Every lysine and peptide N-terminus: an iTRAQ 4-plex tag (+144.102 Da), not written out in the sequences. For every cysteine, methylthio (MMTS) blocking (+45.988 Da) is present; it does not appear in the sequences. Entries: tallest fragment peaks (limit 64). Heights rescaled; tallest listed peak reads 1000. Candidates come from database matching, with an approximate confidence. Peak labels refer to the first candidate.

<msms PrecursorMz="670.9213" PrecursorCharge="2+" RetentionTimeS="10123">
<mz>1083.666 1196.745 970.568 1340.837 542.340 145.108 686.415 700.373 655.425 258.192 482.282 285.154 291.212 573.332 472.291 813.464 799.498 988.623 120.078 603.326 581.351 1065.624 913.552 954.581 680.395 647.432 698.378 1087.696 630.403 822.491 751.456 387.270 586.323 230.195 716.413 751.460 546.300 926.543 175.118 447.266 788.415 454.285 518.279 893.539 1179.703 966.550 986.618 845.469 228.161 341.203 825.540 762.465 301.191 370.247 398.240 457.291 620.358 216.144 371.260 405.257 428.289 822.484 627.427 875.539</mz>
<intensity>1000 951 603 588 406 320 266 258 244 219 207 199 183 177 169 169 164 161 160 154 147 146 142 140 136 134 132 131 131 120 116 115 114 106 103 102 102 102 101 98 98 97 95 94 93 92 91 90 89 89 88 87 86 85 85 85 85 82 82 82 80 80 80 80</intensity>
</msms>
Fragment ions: y1 +R (175.118) | y3 +VL (387.270) | y5 +GE (573.332) | y6 +L (686.415) | y7 +L (799.498) | y8 +N (913.552) | y9 +G (970.568) | y10 +L (1083.666) | b1 +L (258.192) | b4 +LGN (542.340) | b5 +L (655.425) | b7 +LG (825.540) | b8 +E (954.581) | y3-NH3 (370.247) | y10-H2O (1065.624) | a1 (230.195) | a5 (627.427) | precursor (1340.837) | internal-LGN (285.154) | internal-LGNL (398.240) | tag ion (145.108)
Possible identities:
- LLGNLLGEVLR | confident, 99%
Modifications: only the fixed ones | Elemental formula: C58[13C]3H109N16[15N]O16 | Monoisotopic mass: 1339.8309 Da | Mass error: -2.1 ppm | Protein: Phosphoenolpyruvate carboxylase (ppc, A0A2W1K3S2) | Precursor neutral mass: 1339.828 Da | Order taken from the database: V9-L10
Further peaks fit a co-eluting peptide: ALQENLLVLIDSLRK (3+, m/z 671.75): y1 (291.212) | b3 (457.291) | y4 (647.432) | b5 (700.373) | y6 (875.539) | b7 (926.543) | y7 (988.623) | y8 (1087.696)

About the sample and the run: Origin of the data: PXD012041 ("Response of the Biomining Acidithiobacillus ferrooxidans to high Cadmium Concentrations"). Organism of origin: Acidithiobacillus ferrooxidans ATCC 53993. Sample conditions: strain: ATCC 53993; material: cells; itraq mix: control (114), adapted to 100 mM CdSO4 (115), 60 min shock in 75 mM CdSO4 (116). The sample was digested using trypsin. Instrument for these spectra: TripleTOF 5600.